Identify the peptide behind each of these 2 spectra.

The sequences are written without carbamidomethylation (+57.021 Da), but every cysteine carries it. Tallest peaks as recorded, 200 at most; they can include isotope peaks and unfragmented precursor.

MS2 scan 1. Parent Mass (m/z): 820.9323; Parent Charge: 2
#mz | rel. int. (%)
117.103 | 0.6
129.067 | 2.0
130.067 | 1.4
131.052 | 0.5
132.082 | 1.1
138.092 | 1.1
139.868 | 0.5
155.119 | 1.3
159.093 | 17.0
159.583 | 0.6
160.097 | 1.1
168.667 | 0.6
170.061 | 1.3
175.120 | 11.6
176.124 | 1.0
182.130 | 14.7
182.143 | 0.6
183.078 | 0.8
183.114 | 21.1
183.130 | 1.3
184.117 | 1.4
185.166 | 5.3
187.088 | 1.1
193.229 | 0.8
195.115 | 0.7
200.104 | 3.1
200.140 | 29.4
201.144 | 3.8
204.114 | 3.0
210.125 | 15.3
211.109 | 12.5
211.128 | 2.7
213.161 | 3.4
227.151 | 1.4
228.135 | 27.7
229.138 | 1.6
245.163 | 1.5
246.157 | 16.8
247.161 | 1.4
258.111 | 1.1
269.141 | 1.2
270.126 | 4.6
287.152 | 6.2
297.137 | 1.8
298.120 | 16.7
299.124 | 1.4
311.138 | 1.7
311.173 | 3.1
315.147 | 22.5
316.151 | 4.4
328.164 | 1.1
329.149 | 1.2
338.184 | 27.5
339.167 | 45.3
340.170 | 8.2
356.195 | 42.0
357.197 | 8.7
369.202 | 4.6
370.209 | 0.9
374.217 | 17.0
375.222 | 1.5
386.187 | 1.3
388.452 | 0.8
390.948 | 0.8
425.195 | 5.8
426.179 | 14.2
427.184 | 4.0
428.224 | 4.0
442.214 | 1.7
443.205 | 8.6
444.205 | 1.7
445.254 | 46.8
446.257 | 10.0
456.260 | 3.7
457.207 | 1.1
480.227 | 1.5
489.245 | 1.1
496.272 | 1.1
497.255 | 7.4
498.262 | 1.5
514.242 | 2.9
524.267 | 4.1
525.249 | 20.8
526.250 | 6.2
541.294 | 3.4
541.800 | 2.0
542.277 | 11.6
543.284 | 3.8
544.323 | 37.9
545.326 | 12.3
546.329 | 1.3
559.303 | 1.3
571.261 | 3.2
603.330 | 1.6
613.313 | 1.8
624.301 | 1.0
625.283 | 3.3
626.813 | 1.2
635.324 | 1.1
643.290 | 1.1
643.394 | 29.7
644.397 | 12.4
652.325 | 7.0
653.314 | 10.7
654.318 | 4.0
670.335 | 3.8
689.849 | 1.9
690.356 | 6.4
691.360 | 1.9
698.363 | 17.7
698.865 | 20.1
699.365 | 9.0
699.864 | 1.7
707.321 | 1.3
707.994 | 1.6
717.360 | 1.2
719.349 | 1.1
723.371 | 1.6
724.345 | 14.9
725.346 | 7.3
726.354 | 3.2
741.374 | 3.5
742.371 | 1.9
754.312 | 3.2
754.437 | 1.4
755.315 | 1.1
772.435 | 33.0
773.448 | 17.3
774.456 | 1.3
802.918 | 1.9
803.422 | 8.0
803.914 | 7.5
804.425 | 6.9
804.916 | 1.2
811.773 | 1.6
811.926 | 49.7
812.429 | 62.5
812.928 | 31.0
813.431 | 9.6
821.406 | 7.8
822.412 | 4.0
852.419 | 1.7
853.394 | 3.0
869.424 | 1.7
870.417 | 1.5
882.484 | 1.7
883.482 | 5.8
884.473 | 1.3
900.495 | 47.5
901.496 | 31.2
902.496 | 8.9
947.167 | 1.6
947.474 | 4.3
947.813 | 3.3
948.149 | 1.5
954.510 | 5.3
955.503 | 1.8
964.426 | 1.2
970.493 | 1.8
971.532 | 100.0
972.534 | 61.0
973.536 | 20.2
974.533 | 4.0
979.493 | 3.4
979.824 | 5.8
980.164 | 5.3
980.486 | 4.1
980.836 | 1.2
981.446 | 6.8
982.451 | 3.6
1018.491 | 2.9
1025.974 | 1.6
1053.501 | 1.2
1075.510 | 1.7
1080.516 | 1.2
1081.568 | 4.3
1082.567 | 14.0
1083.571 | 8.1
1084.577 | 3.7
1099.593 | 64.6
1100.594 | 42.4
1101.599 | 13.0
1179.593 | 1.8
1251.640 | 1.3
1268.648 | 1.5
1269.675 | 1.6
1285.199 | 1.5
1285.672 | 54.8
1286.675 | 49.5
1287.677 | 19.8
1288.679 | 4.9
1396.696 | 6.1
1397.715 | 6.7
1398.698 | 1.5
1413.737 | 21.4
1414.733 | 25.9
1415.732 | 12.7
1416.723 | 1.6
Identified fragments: 159.093 immonium W, 160.097 immonium W iso1, 175.120 y1, 176.124 y1 iso1, 200.104 internal QA, 200.140 a2, 201.144 a2 iso1, 210.125 b2-H2O, 211.109 b2-NH3, 211.128 b2-H2O iso1, 228.135 b2, 229.138 b2 iso1, 246.157 y2, 247.161 y2 iso1, 258.111 internal QE, 287.152 internal QW-CO, 311.138 internal AQE-H2O, 315.147 internal QW, 316.151 internal QW iso1, 328.164 internal QAQ, 329.149 internal AQE, 338.184 b3-H2O, 339.167 b3-NH3, 340.170 b3-NH3 iso1, 356.195 b3, 357.197 b3 iso1, 370.209 internal VAQA, 374.217 y3, 375.222 y3 iso1, 386.187 internal WQA, 428.224 y4-NH3, 443.205 internal QWQ, 444.205 internal QWQ iso1, 445.254 y4, 446.257 y4 iso1, 457.207 internal QAQE, 514.242 internal QWQA, 524.267 b4-H2O, 525.249 b4-NH3, 526.250 b4-NH3 iso1, 541.294 y10-H2O(2+), 541.800 y10-H2O(2+) iso1, 542.277 b4, 543.284 b4 iso1, 544.323 y5, 545.326 y5 iso1, 546.329 y5 iso2, 643.394 y6, 644.397 y6 iso1, 652.325 b5-H2O, 653.314 b5-NH3, 654.318 b5-NH3 iso1, 670.335 b5, 698.363 y12-H2O(2+), 698.865 y12-H2O(2+) iso1, 699.365 y12-H2O(2+) iso2, 699.864 y12-H2O(2+) iso3, 724.345 b6-NH3, 725.346 b6-NH3 iso1, 726.354 b6-NH3 iso2, 741.374 b6, 742.371 b6 iso1, 772.435 y7, 811.926 prec-H2O(2+), 812.429 prec-H2O(2+) iso1, 812.928 prec-H2O(2+) iso2, 813.431 prec-H2O(2+) iso3, 869.424 b7, 882.484 y8-H2O, 900.495 y8, 901.496 y8 iso1, 902.496 y8 iso2, 954.510 y9-NH3, 971.532 y9, 972.534 y9 iso1, 973.536 y9 iso2, 974.533 y9 iso3, 981.446 b8-NH3, 982.451 b8-NH3 iso1, 1080.516 b9-NH3, 1082.567 y10-NH3, 1083.571 y10-NH3 iso1, 1084.577 y10-NH3 iso2, 1099.593 y10, 1100.594 y10 iso1, 1101.599 y10 iso2, 1179.593 b10-NH3, 1268.648 y11-NH3, 1285.672 y11, 1286.675 y11 iso1, 1287.677 y11 iso2, 1288.679 y11 iso3, 1396.696 y12-NH3, 1413.737 y12, 1414.733 y12 iso1, 1415.732 y12 iso2
Best candidate: QVQWQAQEVVAQAR
Confidence: 99%
Also possible: none in contention
Mods: none | Backbone bonds with an ion: 12 of 13 | Protein: Sialidase-2 (NEU2, Q9Y3R4) | Residues: 65-78 | Species: Homo sapiens | Residues the ladder does not order: Q1-V2

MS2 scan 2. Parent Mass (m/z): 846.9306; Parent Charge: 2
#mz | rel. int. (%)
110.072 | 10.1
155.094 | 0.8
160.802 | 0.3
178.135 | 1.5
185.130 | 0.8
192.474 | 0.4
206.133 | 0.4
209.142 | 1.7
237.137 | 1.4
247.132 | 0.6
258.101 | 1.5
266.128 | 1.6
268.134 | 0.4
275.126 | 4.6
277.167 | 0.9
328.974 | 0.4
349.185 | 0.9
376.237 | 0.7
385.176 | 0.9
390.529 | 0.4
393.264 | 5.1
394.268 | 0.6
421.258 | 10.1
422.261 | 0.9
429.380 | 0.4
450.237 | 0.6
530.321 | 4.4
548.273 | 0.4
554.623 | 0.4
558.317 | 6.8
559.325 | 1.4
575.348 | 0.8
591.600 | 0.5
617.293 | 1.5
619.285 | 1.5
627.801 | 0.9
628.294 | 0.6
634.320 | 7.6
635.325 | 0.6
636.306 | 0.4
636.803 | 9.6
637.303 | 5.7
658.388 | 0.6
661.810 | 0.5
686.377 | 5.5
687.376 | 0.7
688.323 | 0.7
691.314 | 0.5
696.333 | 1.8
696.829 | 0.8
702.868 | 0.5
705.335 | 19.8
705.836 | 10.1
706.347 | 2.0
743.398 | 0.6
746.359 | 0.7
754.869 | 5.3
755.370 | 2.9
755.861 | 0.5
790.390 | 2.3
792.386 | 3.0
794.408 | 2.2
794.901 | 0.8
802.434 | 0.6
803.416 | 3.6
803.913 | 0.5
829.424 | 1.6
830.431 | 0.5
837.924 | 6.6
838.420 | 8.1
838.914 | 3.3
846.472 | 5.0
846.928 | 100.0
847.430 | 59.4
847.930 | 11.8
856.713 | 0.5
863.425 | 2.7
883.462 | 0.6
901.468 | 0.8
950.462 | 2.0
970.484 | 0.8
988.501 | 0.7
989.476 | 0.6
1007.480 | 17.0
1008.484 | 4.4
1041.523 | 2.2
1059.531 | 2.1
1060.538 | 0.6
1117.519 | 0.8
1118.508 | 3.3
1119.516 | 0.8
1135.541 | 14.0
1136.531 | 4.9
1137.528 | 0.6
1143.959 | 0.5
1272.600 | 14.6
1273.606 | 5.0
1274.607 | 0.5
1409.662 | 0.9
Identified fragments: 110.072 immonium H, 185.130 b2, 209.142 internal VH-CO, 237.137 internal VH, 247.132 internal HH-CO, 266.128 internal HQ, 275.126 internal HH, 349.185 y3, 393.264 a4, 394.268 a4 iso1, 421.258 b4, 422.261 b4 iso1, 450.237 y4, 530.321 a5, 558.317 b5, 559.325 b5 iso1, 617.293 y6-NH3, 627.801 y13-H2O(2+), 628.294 y13-NH3(2+), 634.320 y6, 635.325 y6 iso1, 636.803 y13(2+), 637.303 y13(2+) iso1, 686.377 b6, 687.376 b6 iso1, 696.333 y14-H2O(2+), 696.829 y14-H2O(2+) iso1, 705.335 y14(2+), 705.836 y14(2+) iso1, 743.398 b7, 746.359 y15-NH3(2+), 754.869 y15(2+), 755.370 y15(2+) iso1, 790.390 y16(2+), 792.386 y8, 794.408 b16(2+), 837.924 prec-H2O(2+), 838.420 prec-NH3(2+), 846.928 prec(2+), 847.430 prec(2+) iso1, 847.930 prec(2+) iso2, 863.425 y9, 883.462 b9-H2O, 901.468 b9, 950.462 y10, 970.484 b10-H2O, 988.501 b10, 989.476 y11-H2O, 1007.480 y11, 1008.484 y11 iso1, 1041.523 b11-H2O, 1059.531 b11, 1060.538 b11 iso1, 1118.508 y12-NH3, 1119.516 y12-NH3 iso1, 1135.541 y12, 1272.600 y13, 1273.606 y13 iso1, 1274.607 y13 iso2, 1409.662 y14
Best candidate: LAVHHQGSASAPSTSRS
Confidence: 99%
Also possible: none in contention
Mods: none | Backbone bonds with an ion: 14 of 16 | Protein: Mitochondrial glutamate carrier 2 (SLC25A18, Q9H1K4) | Residues: 136-152 | Species: Homo sapiens | Residues the ladder does not order: P12-S13, S15-R16

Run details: Organism of origin: Homo sapiens. The spectra were recorded with HCD fragmentation.